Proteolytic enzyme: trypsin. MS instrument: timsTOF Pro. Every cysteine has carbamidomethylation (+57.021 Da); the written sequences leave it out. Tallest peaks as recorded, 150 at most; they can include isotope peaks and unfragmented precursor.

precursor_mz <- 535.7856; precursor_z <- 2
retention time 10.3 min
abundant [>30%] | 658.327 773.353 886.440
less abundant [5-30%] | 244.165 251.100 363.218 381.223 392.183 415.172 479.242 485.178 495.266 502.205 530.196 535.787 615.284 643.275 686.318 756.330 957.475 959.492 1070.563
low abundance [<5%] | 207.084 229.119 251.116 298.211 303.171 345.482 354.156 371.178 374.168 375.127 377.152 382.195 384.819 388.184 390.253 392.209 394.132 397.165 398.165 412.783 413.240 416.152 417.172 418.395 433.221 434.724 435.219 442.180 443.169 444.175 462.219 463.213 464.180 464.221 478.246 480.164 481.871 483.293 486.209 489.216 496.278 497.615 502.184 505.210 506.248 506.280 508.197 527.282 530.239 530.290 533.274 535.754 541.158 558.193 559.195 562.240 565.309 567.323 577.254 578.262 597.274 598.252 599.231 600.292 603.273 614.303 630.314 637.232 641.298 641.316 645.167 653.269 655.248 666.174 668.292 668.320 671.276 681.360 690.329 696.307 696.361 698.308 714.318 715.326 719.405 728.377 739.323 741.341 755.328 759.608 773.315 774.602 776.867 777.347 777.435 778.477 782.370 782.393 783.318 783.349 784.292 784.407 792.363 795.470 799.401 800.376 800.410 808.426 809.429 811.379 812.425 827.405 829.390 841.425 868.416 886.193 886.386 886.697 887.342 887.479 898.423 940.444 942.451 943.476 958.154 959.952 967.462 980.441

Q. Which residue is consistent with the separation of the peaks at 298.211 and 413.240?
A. Gap of 115.029 observed, consistent with residue mass 115.027 for aspartate (D).

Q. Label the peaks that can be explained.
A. 244.165 y2 | 381.223 y3 | 495.266 y4 | 658.327 y5 | 773.353 y6 | 886.440 y7 | 957.475 y8 | 479.242 y8^2+ | 298.211 b3 | 413.240 b4 | 827.405 b7 | 478.246 y4-NH3 | 641.298 y5-NH3 | 756.330 y6-NH3 | 434.724 y7-H2O^2+ | 940.444 y8-NH3 | 535.787 p^2+ | 1070.563 p | 229.119 internal ID | 392.183 internal IDY | 415.172 internal YNH | 530.196 internal DYNH

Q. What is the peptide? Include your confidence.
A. LAIDYNHPK (prob. 0.99)

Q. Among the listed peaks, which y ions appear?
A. y2, y3, y4, y5, y6, y7 and y8.

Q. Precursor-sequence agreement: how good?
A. The theoretical m/z is 535.7851, which gives an error of +0.9 ppm.

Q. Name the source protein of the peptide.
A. Uncharacterized protein YMR160W (YMR160W, Q03823), residues 485 to 493.

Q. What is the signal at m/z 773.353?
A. m/z 773.353 is due to y6, that is, the last 6 residues (DYNHPK), charge 1+.